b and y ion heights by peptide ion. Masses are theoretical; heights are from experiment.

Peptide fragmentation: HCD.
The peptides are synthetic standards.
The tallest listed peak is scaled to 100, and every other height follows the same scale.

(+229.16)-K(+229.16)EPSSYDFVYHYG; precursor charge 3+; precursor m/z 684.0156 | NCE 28
1) 239.103 | 8 = y2
2) 294.218 | 1 = b1++
3) 358.739 | 9 = b2++
4) 376.162 | 24 = y3
5) 450.781 | 2 = b4++
6) 494.297 | 2 = b5++
7) 539.225 | 5 = y4
8) 575.829 | 3 = b6++
9) 633.343 | 44 = b7++
10) 706.877 | 63 = b8++
11) 716.471 | 1 = b2
12) 756.411 | 100 = b9++
13) 785.362 | 2 = y6
14) 837.943 | 79 = b10++
15) 906.472 | 3 = b11++

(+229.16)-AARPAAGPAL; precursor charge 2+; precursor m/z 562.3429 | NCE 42
1) 132.102 | 18 = y1
2) 203.139 | 23 = y2
3) 300.192 | 100 = y3
4) 301.207 | 48 = b1
5) 348.721 | 23 = b5++
6) 357.213 | 39 = y4
7) 372.244 | 34 = b2
8) 384.240 | 25 = b6++
9) 412.751 | 71 = b7++
10) 428.250 | 9 = y5
11) 461.277 | 82 = b8++
12) 496.796 | 45 = b9++
13) 499.287 | 4 = y6
14) 528.346 | 23 = b3
15) 596.340 | 57 = y7
16) 625.398 | 4 = b4
17) 696.435 | 11 = b5
18) 752.441 | 7 = y8
19) 767.473 | 12 = b6
20) 823.478 | 25 = y9
21) 824.494 | 54 = b7
22) 992.584 | 4 = b9

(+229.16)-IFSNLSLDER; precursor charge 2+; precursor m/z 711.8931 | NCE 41
1) 175.119 | 44 = y1
2) 304.162 | 100 = y2
3) 343.254 | 24 = b1
4) 419.188 | 3 = y3
5) 490.323 | 14 = b2
6) 532.273 | 2 = y4
7) 577.355 | 10 = b3
8) 619.305 | 3 = y5
9) 691.398 | 27 = b4
10) 732.389 | 3 = y6
11) 804.482 | 10 = b5
12) 846.432 | 3 = y7
13) 891.514 | 9 = b6
14) 933.464 | 6 = y8
15) 1004.598 | 1 = b7
16) 1080.532 | 12 = y9
17) 1119.625 | 7 = b8

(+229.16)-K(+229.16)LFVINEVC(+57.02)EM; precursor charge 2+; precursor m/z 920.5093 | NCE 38
1) 150.058 | 7 = y1
2) 279.101 | 2 = y2
3) 439.132 | 12 = y3
4) 530.370 | 59 = b5++
5) 587.392 | 100 = b6++
6) 651.913 | 99 = b7++
7) 700.512 | 18 = b2
8) 781.462 | 2 = b9++
9) 847.581 | 34 = b3
10) 946.649 | 29 = b4
11) 1059.733 | 11 = b5
12) 1173.776 | 12 = b6
13) 1302.819 | 11 = b7
14) 1401.887 | 1 = b8

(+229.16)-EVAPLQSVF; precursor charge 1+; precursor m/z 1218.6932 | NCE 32
1) 359.213 | 26 = b1
2) 458.281 | 49 = b2
3) 480.245 | 2 = y4
4) 529.318 | 100 = b3
5) 626.371 | 12 = b4
6) 690.382 | 10 = y6
7) 739.455 | 26 = b5
8) 761.419 | 4 = y7
9) 867.514 | 29 = b6
10) 954.546 | 24 = b7
11) 1053.614 | 12 = b8

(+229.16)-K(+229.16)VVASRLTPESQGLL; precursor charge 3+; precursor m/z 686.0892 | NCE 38
1) 132.102 | 26 = y1
2) 245.186 | 18 = y2
3) 294.218 | 14 = b1++
4) 343.752 | 15 = b2++
5) 393.286 | 14 = b3++
6) 428.805 | 5 = b4++
7) 472.321 | 3 = b5++
8) 550.371 | 15 = b6++
9) 587.428 | 14 = b1
10) 606.913 | 3 = b7++
11) 657.437 | 16 = b8++
12) 685.886 | 7 = y13++
13) 770.485 | 42 = b10++
14) 814.001 | 36 = b11++
15) 878.030 | 44 = b12++
16) 906.541 | 100 = b13++
17) 963.083 | 4 = b14++
18) 1271.695 | 3 = y12

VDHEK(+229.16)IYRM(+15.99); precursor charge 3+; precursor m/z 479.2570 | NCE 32
1) 166.053 | 17 = y1
2) 215.103 | 8 = b2
3) 352.162 | 19 = b3
4) 419.735 | 23 = b5++
5) 476.277 | 11 = b6++
6) 478.283 | 49 = y5++
7) 481.204 | 10 = b4
8) 485.218 | 14 = y3
9) 542.805 | 100 = y6++
10) 557.808 | 4 = b7++
11) 598.302 | 18 = y4
12) 611.334 | 44 = y7++
13) 668.848 | 28 = y8++

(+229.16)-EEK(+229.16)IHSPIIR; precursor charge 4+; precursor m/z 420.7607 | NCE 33
1) 175.119 | 9 = y1
2) 249.674 | 26 = y4++
3) 288.203 | 9 = y2
4) 293.190 | 4 = y5++
5) 359.213 | 3 = b1
6) 361.719 | 3 = y6++
7) 365.890 | 15 = b5+++
8) 394.901 | 19 = b6+++
9) 401.287 | 15 = y3
10) 423.260 | 47 = b3++
11) 427.252 | 2 = b7+++
12) 479.802 | 100 = b4++
13) 488.255 | 2 = b2
14) 498.340 | 50 = y4
15) 502.641 | 4 = b9+++
16) 548.332 | 19 = b5++
17) 585.372 | 13 = y5
18) 591.848 | 5 = b6++
19) 722.431 | 2 = y6